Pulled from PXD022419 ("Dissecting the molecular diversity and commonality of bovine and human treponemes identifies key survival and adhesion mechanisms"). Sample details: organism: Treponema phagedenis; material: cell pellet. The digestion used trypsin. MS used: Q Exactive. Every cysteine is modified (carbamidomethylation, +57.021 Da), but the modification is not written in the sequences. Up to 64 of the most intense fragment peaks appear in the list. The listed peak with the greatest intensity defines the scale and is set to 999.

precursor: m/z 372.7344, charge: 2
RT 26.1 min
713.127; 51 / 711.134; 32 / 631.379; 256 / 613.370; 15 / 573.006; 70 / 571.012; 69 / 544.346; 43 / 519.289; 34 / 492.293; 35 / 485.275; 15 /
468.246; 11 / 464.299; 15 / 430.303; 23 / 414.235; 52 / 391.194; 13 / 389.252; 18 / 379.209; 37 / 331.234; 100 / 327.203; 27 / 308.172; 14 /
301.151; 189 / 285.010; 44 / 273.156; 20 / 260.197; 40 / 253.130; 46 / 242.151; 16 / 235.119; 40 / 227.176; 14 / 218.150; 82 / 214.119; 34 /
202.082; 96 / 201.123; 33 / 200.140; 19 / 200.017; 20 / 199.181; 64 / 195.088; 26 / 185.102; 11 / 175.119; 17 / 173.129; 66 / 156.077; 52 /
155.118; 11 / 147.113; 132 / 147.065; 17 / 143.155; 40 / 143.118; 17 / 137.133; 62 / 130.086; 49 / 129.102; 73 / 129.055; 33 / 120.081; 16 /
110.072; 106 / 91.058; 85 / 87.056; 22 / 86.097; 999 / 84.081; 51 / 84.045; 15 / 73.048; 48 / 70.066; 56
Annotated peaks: [(147.11, "y1"), (218.15, "y2"), (331.23, "y3"), (430.30, "y4"), (544.35, "y5"), (631.38, "y6"), (201.12, "b2"), (414.24, "b4"), (129.10, "y1-H2O"), (130.09, "y1-NH3"), (200.14, "y2-H2O"), (613.37, "y6-H2O"), (173.13, "a2"), (202.08, "internal SN"), (214.12, "internal NV"), (301.15, "internal SNV"), (327.20, "internal NVL"), (84.08, "Imm-K-NH3"), (86.10, "Imm-L/I"), (87.06, "Imm-N")]
Possible identities:
1) ISNVLAK [very likely]
Modified residues: none | Formula: C33H61N9O10 | Calculated mass: 743.4541 Da | Precursor error: +0.1 ppm | Explained intensity: 64% | Backbone bonds with an ion: 6 of 6 | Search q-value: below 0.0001 | Measured neutral mass: 743.454 Da